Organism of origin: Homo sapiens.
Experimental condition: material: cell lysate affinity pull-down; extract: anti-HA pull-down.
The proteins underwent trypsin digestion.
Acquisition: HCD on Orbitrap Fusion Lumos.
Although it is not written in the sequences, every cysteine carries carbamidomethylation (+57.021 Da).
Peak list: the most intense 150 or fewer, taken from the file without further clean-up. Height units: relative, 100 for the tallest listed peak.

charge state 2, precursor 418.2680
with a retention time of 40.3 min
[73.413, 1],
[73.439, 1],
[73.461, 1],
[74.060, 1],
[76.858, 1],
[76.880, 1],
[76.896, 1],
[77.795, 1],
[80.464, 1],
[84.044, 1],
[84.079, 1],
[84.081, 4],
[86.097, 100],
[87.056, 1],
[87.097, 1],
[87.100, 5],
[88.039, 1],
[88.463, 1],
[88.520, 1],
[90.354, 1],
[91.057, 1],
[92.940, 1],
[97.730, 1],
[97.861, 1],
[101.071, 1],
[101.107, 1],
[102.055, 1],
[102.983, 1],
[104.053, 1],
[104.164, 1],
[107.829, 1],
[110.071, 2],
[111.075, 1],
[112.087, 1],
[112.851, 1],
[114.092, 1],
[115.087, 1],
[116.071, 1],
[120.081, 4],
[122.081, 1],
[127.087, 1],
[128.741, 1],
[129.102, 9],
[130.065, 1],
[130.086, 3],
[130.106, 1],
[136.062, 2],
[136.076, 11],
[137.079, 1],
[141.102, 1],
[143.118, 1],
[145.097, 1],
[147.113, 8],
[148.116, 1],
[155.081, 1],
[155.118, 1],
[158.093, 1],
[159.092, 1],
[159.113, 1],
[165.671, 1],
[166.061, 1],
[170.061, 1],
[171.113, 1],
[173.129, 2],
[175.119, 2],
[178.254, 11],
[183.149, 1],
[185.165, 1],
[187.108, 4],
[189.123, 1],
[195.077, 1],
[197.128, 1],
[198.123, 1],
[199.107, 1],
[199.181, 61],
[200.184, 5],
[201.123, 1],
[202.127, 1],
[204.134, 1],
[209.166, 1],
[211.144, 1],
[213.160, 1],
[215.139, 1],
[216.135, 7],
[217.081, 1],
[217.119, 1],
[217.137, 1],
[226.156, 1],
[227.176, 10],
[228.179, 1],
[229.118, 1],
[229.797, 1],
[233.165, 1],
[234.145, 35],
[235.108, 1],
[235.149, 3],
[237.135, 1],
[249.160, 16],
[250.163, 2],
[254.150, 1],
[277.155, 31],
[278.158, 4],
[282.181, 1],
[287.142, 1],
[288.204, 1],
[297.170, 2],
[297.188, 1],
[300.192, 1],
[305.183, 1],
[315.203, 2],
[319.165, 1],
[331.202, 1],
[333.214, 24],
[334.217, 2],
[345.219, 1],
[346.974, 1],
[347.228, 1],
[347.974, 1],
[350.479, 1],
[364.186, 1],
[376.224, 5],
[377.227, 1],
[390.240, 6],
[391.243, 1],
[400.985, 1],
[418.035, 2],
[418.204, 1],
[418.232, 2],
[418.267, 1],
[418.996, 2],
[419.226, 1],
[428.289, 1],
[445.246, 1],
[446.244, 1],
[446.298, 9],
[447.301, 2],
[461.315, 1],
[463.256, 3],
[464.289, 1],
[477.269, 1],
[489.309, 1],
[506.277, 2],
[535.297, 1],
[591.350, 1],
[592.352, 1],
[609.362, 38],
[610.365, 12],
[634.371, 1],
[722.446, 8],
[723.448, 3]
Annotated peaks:
- y1 +K, 147.113
- y2 +S, 234.145
- y3 +I, 347.228
- y4 +V, 446.298
- y5 +Y, 609.362
- y5++, 305.183
- y6 +L, 722.446
- b2 +IL, 227.176
- b3 +Y, 390.240
- b4 +V, 489.309
- y1-H2O, 129.102
- y1-NH3, 130.086
- y2-H2O, 216.135
- y2-NH3, 217.119
- y4-H2O, 428.289
- y4-NH3++, 215.139
- y5-H2O, 591.350
- b2-H2O, 209.166
- a2, 199.181
- a4, 461.315
- precursor++, 418.267
- internal IS-CO, 173.129
- internal VI-CO, 185.165
- internal IS, 201.123
- internal VI, 213.160
- internal LY-CO, 249.160
- internal LY, 277.155
- internal VIS-H2O, 282.181
- internal VIS, 300.192
- internal LYV, 376.224
- internal YVIS, 463.256
- immonium K-NH3, 84.081
- immonium L/I, 86.097
- immonium K, 101.107
- immonium Y, 136.076
- immonium L/I M+1, 87.100
- y1-H2O M+1, 130.106
- immonium Y M+1, 137.079
- y1 M+1, 148.116
- a2 M+1, 200.184
- y2-H2O M+1, 217.137
- b2 M+1, 228.179
- y2 M+1, 235.149
- internal LY-CO M+1, 250.163
- internal LY M+1, 278.158
- internal LYV M+1, 377.227
- b3 M+1, 391.243
- y4 M+1, 447.301
- y5-H2O M+1, 592.352
- y5 M+1, 610.365
- y6 M+1, 723.448
Sequence: ILYVISK
Estimated confidence: likely
Next best: ILYIVSK, long shot
Observed mass: 834.521 Da